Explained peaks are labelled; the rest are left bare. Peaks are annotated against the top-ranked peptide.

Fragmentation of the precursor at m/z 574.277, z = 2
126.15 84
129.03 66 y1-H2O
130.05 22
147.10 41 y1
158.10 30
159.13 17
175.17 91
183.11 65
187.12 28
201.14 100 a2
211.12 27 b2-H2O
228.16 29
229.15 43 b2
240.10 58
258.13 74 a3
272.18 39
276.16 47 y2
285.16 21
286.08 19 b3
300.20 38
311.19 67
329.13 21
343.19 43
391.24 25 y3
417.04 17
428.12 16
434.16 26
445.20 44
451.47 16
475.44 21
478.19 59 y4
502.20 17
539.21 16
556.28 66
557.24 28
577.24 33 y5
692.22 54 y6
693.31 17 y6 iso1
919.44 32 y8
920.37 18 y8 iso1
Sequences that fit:
#1 EVGK(ac)DVSDEK (99%)
PTMs: acetylation on K4
Cleavages seen: 8 of 9
From protein: Citrate synthase, mitochondrial (Cs, Q9CZU6)
Order not shown by the fragments: E1-V2

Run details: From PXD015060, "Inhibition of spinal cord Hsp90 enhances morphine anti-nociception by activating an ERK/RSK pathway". The sample is from Mus musculus. Recorded for this sample: material: spinal cord lysate; extract: SDS-PAGE gel slice, in-gel trypsin digest. The peptides were measured on Orbitrap Fusion Lumos. Fragment m/z values are accurate only to about 0.5.